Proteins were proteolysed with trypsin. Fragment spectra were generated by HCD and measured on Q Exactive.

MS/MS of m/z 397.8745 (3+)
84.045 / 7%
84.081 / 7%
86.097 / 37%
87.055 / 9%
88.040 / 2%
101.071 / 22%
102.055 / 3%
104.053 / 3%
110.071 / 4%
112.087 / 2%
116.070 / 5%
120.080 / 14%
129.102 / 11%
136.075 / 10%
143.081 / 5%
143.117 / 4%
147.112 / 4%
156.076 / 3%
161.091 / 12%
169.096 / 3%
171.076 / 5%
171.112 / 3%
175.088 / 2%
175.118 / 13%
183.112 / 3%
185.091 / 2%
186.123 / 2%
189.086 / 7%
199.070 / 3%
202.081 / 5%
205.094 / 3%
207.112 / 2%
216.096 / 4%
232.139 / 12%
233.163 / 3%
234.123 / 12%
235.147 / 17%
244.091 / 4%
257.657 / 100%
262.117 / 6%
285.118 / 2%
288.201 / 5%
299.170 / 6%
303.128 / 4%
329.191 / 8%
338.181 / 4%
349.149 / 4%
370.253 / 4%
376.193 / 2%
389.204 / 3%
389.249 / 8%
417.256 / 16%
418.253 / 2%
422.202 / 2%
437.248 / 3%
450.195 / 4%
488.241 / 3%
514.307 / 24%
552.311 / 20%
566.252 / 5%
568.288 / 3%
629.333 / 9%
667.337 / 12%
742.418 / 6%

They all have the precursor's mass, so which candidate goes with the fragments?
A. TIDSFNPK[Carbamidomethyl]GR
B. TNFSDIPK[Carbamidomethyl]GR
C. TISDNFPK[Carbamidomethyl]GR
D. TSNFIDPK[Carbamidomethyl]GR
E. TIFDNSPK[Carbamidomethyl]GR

The answer is D. The matched b and y ions number 5 for A, 8 for B, 5 for C, 10 for D and 5 for E.

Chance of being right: 0.85
Also possible: TSNFLDPK[Carbamidomethyl]GR - 0.05
Explained peaks under the best match: 86.097 is immonium L/I, 87.055 is immonium N, 88.040 is immonium D, 112.087 is immonium R-NH3, 120.080 is immonium F, 161.091 is a2, 171.076 is b2-H2O, 175.118 is y1, 189.086 is b2, 202.081 is SN internal, 232.139 is y2, 234.123 is NF-CO internal, 257.657 is y4++, 262.117 is NF internal, 285.118 is b3-H2O, 303.128 is b3, 349.149 is SNF internal, 417.256 is y3, 422.202 is a4, 450.195 is b4, 514.307 is y4, 629.333 is y5, 742.418 is y6